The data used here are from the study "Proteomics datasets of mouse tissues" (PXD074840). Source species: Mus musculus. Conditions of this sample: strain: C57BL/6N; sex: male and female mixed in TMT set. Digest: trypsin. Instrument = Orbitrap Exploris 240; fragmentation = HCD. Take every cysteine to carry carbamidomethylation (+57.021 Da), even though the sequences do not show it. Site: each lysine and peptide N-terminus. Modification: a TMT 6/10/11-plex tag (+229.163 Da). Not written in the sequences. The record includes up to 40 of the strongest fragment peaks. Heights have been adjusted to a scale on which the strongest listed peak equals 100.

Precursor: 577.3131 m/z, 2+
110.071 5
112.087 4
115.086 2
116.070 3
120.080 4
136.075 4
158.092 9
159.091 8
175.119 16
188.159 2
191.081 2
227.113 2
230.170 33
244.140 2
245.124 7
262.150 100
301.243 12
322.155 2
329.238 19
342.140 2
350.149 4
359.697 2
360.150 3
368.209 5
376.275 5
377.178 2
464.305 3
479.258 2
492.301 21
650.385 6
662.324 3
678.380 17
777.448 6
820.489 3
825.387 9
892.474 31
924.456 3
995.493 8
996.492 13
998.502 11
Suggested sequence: VYWVDSR (0.99)
Modifications: only the fixed ones
Formula: C51[13C]4H81N12[15N]O14
Monoisotopic mass: 1152.6130 Da
Mass error: -1.2 ppm
Bonds covered: 6 of 6
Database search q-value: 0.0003
Observed mass: 1152.612 Da
What each peak is: 175.119 (y(1) +R), 262.150 (y(2) +S), 377.178 (y(3) +D), 662.324 (y(5) +WV), 825.387 (y(6) +Y), 329.238 (b(1) +V), 492.301 (b(2) +Y), 678.380 (b(3) +W), 777.448 (b(4) +V), 892.474 (b(5) +D), 158.092 (y(1)-NH3), 244.140 (y(2)-H2O), 245.124 (y(2)-NH3), 360.150 (y(3)-NH3), 301.243 (a(1)), 464.305 (a(2)), 650.385 (a(3)), 322.155 (int. YW-CO), 350.149 (int. YW), 112.087 (R-NH3 immonium), 136.075 (Y immonium), 159.091 (W immonium), 230.170 (cleaved tag)